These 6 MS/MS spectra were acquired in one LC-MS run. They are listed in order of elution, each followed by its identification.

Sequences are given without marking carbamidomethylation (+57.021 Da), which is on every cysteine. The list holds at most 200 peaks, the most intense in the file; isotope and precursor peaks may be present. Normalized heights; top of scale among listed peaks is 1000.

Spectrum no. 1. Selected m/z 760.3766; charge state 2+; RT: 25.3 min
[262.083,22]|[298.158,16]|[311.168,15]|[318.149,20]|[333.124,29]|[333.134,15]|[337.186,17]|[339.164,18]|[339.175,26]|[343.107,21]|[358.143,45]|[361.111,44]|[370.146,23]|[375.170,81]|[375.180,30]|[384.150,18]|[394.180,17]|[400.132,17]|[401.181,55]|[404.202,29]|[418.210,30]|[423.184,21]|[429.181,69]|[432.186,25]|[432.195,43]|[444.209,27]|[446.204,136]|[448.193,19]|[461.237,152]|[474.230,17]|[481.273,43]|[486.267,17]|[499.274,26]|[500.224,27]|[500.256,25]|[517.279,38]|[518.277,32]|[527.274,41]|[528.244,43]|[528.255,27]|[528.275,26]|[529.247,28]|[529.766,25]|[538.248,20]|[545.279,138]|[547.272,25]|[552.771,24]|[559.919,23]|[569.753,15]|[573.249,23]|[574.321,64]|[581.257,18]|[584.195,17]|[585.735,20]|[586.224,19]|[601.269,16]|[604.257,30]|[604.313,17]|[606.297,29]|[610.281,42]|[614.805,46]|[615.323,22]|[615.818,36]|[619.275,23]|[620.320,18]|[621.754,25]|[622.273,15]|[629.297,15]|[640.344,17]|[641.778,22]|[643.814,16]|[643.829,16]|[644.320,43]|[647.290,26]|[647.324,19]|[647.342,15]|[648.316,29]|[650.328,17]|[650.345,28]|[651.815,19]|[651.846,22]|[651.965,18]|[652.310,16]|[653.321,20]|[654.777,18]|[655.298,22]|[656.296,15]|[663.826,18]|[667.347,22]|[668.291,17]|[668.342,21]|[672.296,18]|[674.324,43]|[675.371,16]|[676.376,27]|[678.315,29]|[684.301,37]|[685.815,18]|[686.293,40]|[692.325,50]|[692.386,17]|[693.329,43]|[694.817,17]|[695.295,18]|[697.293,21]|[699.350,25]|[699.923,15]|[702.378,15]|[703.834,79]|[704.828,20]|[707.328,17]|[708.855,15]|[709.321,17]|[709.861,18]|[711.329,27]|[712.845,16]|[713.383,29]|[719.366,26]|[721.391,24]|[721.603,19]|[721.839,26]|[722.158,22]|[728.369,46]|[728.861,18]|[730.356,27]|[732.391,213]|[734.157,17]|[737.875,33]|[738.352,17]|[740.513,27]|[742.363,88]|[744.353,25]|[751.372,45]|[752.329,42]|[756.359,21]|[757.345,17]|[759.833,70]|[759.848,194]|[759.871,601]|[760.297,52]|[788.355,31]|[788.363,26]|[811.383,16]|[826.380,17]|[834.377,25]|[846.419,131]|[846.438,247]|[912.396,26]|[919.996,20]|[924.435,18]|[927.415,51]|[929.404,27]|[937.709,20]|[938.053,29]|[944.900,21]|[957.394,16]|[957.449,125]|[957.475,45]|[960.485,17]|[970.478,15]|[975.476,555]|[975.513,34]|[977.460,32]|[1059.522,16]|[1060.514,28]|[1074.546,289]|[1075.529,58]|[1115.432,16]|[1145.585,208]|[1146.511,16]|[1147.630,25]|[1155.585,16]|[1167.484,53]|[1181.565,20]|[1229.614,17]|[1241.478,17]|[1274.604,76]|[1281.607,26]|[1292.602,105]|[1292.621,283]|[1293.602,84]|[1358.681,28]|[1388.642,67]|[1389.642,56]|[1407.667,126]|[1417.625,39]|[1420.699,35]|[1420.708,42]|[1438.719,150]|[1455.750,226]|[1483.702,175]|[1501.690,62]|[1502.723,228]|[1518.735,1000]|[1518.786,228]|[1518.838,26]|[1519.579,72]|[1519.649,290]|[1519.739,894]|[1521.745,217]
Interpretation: LNM(ox)AVENGTLGQEK (very high)
Formula: C62H106N18O24S | Matched intensity: 35% | Bonds covered: 10 of 13 | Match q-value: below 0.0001
Identified fragments:
318.149 → M(ox)AV internal
333.124 → NM(ox)A internal
358.143 → b3-NH3
375.170 → b3
418.210 → a4
429.181 → b4-NH3
432.195 → NM(ox)AV internal
444.209 → y4-NH3
446.204 → b4
461.237 → y4
517.279 → a5
528.244 → b5-NH3
529.247 → b5-NH3 isotope
545.279 → b5
574.321 → y5
674.324 → b6
675.371 → y6
703.834 → y13++
732.391 → y7
751.372 → p-H2O++
788.363 → b7
846.438 → y8
929.404 → b9-NH3
957.475 → y9-H2O
975.476 → y9
1059.522 → b10
1074.546 → y10
1145.585 → y11
1274.604 → y12-H2O
1292.621 → y12
1388.642 → y13-H2O
1389.642 → y13-H2O isotope
1519.739 → p

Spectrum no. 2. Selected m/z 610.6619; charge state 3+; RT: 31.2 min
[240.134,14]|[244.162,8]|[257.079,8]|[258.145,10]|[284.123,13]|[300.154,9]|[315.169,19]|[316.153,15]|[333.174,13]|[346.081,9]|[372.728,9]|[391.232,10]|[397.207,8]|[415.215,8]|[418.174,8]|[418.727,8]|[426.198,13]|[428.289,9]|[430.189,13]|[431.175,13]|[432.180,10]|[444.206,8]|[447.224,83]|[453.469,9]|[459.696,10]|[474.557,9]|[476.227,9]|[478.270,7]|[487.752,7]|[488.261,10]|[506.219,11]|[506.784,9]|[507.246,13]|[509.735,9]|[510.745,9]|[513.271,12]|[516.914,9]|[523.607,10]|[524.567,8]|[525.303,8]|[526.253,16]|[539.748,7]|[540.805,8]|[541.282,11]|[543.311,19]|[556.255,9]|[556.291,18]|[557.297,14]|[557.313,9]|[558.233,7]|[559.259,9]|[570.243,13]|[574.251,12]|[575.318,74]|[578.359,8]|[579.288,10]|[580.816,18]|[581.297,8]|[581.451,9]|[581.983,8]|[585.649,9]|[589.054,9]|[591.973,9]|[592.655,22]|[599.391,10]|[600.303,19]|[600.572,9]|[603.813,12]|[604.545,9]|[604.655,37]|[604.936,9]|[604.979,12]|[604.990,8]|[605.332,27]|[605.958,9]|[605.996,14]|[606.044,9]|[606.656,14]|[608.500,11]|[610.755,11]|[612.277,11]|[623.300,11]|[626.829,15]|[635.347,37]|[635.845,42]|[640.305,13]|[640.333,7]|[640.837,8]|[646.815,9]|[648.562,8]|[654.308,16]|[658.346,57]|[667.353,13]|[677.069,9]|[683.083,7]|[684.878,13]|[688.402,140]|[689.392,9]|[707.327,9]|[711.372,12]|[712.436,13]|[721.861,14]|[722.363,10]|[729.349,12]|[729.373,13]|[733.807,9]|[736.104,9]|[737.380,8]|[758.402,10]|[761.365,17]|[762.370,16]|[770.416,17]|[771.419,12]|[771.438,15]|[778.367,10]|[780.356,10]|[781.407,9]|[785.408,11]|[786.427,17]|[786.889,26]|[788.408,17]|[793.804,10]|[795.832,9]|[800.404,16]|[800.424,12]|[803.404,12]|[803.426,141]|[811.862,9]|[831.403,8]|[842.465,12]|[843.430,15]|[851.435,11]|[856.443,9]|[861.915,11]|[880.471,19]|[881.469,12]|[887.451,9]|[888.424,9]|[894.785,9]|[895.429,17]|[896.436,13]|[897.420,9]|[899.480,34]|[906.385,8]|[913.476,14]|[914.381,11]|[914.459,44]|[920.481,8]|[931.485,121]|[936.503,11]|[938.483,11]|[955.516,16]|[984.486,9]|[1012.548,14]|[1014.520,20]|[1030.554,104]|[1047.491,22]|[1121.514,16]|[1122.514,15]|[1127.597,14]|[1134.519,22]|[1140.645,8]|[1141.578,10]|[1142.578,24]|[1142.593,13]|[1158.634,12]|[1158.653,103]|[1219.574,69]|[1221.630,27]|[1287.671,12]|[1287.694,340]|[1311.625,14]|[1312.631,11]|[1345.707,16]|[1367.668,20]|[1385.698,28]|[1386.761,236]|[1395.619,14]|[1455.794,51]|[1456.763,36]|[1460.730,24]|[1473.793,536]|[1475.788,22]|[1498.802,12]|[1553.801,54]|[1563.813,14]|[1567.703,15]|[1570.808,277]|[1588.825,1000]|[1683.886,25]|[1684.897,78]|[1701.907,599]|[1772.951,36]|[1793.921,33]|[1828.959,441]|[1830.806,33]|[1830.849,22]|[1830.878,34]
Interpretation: GALDSVEKVQDLKNEGK (very high)
Formula: C77H132N22O29 | Matched intensity: 64% | Bonds covered: 15 of 16 | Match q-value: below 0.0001
Identified fragments:
240.134 → EK-H2O internal
258.145 → EK internal
300.154 → ALD internal
315.169 → y3-H2O
316.153 → y3-NH3
333.174 → y3
426.198 → b5-H2O
430.189 → y4-NH3
444.206 → b5
447.224 → y4
506.784 → y9-H2O++
557.313 → y5-H2O
575.318 → y5
604.655 → p-H2O+++
604.979 → p-NH3+++
604.990 → p-H2O+++ isotope
635.347 → y11-H2O++
635.845 → y11-NH3++
654.308 → b7-H2O
684.878 → y12-H2O++
688.402 → y6
785.408 → y7-H2O
800.424 → b8
803.426 → y7
842.465 → y15-H2O++
899.480 → b9
913.476 → y8-H2O
914.459 → y8-NH3
931.485 → y8
1012.548 → y9-H2O
1030.554 → y9
1140.645 → y10-H2O
1142.578 → b11
1158.653 → y10
1287.694 → y11
1386.761 → y12
1455.794 → y13-H2O
1456.763 → y13-NH3
1473.793 → y13
1570.808 → y14-H2O
1588.825 → y14
1683.886 → b16
1684.897 → y15-NH3
1701.907 → y15
1772.951 → y16

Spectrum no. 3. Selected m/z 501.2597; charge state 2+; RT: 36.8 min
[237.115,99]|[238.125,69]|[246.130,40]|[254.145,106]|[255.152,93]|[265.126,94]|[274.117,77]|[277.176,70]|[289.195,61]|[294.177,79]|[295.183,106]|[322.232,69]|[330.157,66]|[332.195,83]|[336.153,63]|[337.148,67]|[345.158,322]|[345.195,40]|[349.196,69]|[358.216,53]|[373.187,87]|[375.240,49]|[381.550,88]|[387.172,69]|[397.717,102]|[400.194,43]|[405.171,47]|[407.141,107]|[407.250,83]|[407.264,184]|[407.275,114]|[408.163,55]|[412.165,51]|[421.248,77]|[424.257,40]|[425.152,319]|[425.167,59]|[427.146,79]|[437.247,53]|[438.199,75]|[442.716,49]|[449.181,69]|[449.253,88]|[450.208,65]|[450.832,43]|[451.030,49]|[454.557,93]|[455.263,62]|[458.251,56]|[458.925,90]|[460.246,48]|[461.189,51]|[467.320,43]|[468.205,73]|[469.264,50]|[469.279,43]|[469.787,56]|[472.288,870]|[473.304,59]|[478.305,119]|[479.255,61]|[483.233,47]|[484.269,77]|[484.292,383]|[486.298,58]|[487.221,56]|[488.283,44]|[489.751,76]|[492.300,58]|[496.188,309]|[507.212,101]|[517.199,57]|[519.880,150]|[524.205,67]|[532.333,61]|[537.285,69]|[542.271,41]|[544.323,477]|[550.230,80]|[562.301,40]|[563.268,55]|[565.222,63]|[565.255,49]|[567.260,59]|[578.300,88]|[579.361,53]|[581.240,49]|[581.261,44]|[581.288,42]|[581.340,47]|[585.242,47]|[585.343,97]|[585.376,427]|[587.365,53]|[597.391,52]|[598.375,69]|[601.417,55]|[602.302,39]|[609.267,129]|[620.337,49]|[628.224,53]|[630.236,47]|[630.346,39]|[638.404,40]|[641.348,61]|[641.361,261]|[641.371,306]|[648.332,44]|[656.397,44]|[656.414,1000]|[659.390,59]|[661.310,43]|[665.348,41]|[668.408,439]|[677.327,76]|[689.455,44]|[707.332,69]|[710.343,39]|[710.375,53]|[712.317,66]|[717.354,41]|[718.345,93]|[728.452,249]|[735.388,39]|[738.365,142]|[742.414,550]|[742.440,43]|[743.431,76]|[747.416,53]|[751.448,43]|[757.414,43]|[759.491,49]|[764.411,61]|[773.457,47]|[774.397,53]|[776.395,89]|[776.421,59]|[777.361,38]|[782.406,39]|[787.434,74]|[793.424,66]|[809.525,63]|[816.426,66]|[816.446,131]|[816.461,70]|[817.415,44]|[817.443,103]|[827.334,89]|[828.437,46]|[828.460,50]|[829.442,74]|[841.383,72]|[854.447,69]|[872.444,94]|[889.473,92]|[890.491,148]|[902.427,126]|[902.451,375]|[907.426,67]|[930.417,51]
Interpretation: VCTYAIFK (high)
Formula: C47H72N10O12S | Matched intensity: 10% | Bonds covered: 6 of 7 | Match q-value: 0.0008
Identified fragments:
294.177 → y2
407.264 → y3
442.716 → y7-H2O++
478.305 → y4
641.361 → y5
742.414 → y6
902.451 → y7

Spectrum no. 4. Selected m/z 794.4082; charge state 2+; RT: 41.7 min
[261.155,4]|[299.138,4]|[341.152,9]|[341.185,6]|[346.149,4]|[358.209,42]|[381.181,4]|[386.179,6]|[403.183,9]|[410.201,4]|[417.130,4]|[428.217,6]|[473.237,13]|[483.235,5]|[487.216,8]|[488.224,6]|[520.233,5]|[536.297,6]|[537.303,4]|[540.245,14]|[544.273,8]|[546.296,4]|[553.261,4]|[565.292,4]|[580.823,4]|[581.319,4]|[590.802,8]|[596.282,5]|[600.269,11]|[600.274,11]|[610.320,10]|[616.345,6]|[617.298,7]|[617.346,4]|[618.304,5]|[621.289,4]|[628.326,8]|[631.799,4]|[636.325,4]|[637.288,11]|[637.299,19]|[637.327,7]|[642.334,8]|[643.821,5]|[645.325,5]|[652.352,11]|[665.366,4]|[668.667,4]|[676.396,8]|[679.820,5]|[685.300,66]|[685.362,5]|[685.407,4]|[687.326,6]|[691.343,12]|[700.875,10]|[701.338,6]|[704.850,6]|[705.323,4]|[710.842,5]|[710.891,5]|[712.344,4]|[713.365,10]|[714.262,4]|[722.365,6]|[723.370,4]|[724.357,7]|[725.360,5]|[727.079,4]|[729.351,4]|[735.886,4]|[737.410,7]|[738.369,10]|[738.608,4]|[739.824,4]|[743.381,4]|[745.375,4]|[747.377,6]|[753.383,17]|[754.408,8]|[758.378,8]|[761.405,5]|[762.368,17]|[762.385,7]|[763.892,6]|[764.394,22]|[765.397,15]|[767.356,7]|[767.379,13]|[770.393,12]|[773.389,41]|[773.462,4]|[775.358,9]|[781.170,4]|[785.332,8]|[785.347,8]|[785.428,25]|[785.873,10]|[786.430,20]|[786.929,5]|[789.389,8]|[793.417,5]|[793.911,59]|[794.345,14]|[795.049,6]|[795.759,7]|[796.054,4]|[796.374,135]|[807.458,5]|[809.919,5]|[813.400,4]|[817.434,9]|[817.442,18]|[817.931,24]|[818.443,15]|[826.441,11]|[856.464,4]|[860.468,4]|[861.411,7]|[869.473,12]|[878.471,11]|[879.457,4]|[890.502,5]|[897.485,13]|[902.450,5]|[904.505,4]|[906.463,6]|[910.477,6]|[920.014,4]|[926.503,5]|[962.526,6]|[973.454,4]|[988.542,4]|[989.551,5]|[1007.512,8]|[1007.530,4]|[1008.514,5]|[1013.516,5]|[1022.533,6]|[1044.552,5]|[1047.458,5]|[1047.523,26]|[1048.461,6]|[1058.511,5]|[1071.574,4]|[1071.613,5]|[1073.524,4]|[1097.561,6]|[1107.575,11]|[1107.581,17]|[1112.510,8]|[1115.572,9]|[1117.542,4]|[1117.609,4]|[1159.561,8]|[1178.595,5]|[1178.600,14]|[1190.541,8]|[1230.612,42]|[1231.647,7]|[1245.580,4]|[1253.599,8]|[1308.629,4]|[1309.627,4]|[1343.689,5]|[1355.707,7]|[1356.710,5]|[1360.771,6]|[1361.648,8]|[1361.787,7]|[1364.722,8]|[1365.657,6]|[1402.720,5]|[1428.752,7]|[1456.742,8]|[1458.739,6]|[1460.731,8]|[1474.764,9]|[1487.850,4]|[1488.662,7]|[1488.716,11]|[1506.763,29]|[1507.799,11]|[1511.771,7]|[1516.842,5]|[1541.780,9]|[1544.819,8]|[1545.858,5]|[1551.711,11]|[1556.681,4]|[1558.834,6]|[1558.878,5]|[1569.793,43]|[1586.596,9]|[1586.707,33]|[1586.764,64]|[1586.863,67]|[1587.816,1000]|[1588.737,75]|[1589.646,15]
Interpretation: RNDVDIIAFADPNK (high)
Formula: C69H110N20O23 | Matched intensity: 40% | Bonds covered: 9 of 13 | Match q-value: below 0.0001
Identified fragments:
261.155 → y2
341.185 → y3-NH3
358.209 → y3
386.179 → b3
473.237 → y4
544.273 → y5
600.274 → b5
685.362 → a6
691.343 → y6
712.344 → b13-H2O++
713.365 → b6
762.368 → y7
826.441 → b7
879.457 → b8-H2O
897.485 → b8
988.542 → y9
989.551 → y9 isotope
1044.552 → b9
1097.561 → b10-H2O
1115.572 → b10
1230.612 → b11
1587.816 → p

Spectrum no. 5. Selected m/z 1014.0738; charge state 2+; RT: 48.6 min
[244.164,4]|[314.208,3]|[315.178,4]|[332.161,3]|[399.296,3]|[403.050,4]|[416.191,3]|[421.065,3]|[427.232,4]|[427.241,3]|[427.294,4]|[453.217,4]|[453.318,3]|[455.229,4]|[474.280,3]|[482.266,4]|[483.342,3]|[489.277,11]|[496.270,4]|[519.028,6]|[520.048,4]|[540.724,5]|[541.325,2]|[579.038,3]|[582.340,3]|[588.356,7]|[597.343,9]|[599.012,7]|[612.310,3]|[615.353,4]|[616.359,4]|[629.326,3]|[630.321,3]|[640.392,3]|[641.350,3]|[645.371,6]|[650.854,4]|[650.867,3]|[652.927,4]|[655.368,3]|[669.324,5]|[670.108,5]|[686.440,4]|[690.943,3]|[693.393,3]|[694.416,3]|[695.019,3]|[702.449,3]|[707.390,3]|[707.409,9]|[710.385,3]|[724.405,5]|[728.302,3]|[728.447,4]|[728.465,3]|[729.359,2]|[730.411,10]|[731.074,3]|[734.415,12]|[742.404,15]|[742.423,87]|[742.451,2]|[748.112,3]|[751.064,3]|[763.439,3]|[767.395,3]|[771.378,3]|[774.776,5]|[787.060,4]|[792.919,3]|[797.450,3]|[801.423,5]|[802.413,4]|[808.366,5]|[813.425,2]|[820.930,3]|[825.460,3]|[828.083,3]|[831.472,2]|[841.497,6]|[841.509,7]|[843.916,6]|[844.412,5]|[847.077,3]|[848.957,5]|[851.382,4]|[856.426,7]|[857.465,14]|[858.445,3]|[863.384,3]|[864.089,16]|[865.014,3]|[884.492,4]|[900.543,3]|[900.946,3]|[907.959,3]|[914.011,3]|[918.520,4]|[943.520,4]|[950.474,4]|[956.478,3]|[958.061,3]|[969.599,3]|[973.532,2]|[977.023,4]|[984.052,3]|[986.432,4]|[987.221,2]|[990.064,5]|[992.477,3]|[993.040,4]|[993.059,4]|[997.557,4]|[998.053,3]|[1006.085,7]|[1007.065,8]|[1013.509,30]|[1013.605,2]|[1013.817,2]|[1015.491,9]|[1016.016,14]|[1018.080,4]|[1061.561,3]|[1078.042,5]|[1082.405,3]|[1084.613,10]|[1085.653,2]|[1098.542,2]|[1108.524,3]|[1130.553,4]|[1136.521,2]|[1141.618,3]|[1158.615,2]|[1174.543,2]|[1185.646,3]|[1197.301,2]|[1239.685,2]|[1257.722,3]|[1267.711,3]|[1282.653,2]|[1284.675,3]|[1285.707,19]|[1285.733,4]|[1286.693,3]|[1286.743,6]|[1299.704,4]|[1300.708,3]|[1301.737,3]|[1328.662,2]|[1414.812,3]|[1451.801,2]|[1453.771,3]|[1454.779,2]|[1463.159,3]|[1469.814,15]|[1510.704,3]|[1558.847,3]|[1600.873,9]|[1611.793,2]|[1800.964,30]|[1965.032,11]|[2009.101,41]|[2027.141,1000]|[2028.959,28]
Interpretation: LISLMGLNTDKVPGVTVNR (high)
Formula: C88H155N25O27S | Matched intensity: 67% | Bonds covered: 14 of 18 | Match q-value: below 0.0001
Identified fragments:
314.208 → b3
399.296 → a4
427.294 → b4
489.277 → y4
588.356 → y5
597.343 → b6-H2O
615.353 → b6
641.350 → y12-H2O++
645.371 → y6
724.405 → y7-H2O
728.447 → b7
742.423 → y7
825.460 → b8-NH3
841.497 → y8
848.957 → y16-NH3++
857.465 → y16++
943.520 → b9
969.599 → y9
1084.613 → y10
1185.646 → y11
1257.722 → a12
1267.711 → b12-H2O
1282.653 → y12-NH3
1285.707 → b12
1299.704 → y12
1300.708 → y12 isotope
1451.801 → y14-H2O
1469.814 → y14
1600.873 → y15
1800.964 → y17
2027.141 → p

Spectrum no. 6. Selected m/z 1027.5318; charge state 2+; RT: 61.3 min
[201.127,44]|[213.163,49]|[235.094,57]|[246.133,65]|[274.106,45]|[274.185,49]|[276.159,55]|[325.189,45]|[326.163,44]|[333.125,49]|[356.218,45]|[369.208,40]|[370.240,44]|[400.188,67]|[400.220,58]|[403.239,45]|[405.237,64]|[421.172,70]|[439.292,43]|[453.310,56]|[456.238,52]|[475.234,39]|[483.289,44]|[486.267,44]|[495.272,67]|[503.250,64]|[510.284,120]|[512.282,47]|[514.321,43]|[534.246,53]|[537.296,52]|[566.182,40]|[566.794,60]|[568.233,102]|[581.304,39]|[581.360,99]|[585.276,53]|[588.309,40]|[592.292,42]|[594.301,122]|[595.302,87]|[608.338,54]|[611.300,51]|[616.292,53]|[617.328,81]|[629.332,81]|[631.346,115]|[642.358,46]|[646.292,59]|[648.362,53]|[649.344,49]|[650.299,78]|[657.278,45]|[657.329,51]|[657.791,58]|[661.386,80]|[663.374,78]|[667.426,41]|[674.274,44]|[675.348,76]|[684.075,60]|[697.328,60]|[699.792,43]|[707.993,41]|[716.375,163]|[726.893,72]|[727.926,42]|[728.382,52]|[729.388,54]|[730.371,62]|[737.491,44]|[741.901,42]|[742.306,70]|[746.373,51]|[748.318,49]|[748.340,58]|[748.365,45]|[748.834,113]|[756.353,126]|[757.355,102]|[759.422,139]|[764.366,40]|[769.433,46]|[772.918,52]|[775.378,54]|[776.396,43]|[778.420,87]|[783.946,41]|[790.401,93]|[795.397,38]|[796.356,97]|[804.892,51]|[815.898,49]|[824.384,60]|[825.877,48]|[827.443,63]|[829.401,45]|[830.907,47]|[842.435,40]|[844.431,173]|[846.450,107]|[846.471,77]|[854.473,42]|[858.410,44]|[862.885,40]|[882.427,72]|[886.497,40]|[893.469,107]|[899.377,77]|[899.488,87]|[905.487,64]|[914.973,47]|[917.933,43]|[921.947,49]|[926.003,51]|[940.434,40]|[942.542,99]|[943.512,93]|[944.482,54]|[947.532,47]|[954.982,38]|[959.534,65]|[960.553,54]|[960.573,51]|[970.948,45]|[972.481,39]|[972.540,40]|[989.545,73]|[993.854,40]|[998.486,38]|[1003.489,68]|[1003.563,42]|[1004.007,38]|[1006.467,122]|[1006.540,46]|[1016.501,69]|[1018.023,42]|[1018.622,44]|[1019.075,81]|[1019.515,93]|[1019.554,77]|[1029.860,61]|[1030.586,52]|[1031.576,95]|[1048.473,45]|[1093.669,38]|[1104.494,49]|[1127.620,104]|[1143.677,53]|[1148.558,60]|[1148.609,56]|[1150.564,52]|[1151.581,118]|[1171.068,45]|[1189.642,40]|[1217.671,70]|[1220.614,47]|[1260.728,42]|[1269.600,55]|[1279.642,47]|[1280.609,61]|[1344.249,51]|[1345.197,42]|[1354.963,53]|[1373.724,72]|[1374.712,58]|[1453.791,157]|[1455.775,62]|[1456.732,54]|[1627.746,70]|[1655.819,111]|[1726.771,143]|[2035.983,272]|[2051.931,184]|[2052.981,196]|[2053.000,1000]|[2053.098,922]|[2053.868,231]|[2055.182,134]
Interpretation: FDSAFIDDLAISQIEIEK (high)
Formula: C93H144N20O32 | Matched intensity: 8% | Bonds covered: 10 of 17 | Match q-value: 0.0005
Identified fragments:
276.159 → y2
421.172 → b4
568.233 → b5
759.422 → y6
796.356 → b7
844.431 → y15-NH3++
846.450 → y7
959.534 → y8
1006.467 → b9-H2O
1030.586 → y9
1143.677 → y10
1373.724 → y12

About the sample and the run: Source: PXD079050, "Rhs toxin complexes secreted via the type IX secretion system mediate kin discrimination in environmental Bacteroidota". Species sampled: Chryseobacterium nematophagum. The study asks how Rhs toxin complexes (RtnA, RtnB, RtnC) of Chryseobacterium nematophagum are secreted and whether secretion depends on the type IX secretion system. Culture supernatant proteins (secretomes) from wild type and a T9SS mutant were compared by label-free proteomics, three replicates each. Experimental condition: material: culture supernatant (secreted proteins); time: overnight culture; extract: TCA precipitation. For digestion, trypsin was used. These spectra were measured on timsTOF HT.